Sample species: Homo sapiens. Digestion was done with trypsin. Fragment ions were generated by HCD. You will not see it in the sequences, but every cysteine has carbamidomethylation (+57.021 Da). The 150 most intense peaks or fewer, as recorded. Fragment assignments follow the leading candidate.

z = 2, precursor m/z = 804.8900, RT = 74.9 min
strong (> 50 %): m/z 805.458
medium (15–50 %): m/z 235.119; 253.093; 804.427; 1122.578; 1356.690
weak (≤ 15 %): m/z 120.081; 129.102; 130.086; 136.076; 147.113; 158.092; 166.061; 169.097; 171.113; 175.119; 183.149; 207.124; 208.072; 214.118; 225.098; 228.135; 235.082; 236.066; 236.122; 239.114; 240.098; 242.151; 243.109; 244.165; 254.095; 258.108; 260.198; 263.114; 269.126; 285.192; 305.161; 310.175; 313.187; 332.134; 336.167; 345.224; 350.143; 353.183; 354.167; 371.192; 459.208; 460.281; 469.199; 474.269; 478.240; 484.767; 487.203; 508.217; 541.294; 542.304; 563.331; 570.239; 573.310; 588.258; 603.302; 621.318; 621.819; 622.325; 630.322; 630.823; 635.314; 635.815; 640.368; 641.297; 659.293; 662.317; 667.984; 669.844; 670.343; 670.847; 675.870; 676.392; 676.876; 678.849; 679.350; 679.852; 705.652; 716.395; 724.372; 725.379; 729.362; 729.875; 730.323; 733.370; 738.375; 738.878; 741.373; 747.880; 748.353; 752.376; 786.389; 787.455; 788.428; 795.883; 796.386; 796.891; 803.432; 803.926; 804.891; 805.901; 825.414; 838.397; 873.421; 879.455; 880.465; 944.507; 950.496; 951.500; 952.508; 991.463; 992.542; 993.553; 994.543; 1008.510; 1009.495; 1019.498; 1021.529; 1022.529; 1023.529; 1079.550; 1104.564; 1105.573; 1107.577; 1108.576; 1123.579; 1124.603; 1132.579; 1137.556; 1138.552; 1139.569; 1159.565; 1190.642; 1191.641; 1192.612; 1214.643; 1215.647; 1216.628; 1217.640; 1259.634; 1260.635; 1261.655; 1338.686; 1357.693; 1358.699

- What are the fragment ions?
  175.119 is y1 +R; 345.224 is y3 +LG; 474.269 is y4 +E; 603.302 is y5 +Q[Deamidated]; 716.395 is y6 +L; 879.455 is y7 +Y; 950.496 is y8 +A; 1021.529 is y9 +A; 1122.578 is y10 +T; 1259.634 is y11 +H; 630.322 is y11^2+; 1356.690 is y12 +P; 678.849 is y12^2+; 253.093 is b2 +DH; 350.143 is b3 +P; 487.203 is b4 +H; 588.258 is b5 +T; 659.293 is b6 +A; 730.323 is b7 +A; 158.092 is y1-17; 1104.564 is y10-18; 621.318 is y11-18^2+; 1338.686 is y12-18; 669.844 is y12-18^2+; 738.375 is y13-18^2+; 235.082 is b2-18; 332.134 is b3-18; 469.199 is b4-18; 570.239 is b5-18; 225.098 is a2; 459.208 is a4; 795.883 is prec-18^2+; 804.891 is prec^2+; 171.113 is int(LG); 207.124 is int(HP-28); 235.119 is int(HP); 239.114 is int(HT); 336.167 is int(PHT); 478.240 is int(PHTAA); 136.076 is imm(Y); 236.122 is int(HP) 13C; 254.095 is b2 13C; 621.819 is y11-18^2+ 13C; 622.325 is y11-18^2+ 13C2; 630.823 is y11^2+ 13C; 670.343 is y12-18^2+ 13C; 670.847 is y12-18^2+ 13C2; 679.350 is y12^2+ 13C; 679.852 is y12^2+ 13C2; 738.878 is y13-18^2+ 13C; 796.386 is prec-18^2+ 13C; 796.891 is prec-18^2+ 13C2; 880.465 is y7 13C; 951.500 is y8 13C; 952.508 is y8 13C2; 1022.529 is y9 13C; 1023.529 is y9 13C2; 1105.573 is y10-18 13C; 1123.579 is y10 13C; 1260.635 is y11 13C; 1357.693 is y12 13C; 1358.699 is y12 13C2

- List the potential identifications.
  DHPHTAAYLQ[Deamidated]ELGR
Probability correct: 0.99

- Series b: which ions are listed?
  b2, b3, b4, b5, b6 and b7.

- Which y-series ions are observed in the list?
  y1, y3, y4, y5, y6, y7, y8, y9, y10, y11 and y12.

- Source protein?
  Putative peptidyl-tRNA hydrolase PTRHD1 (PTRHD1, Q6GMV3), residues 64 to 77.

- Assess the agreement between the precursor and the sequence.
  Using the theoretical m/z of 804.8919, one obtains an error of -2.3 ppm.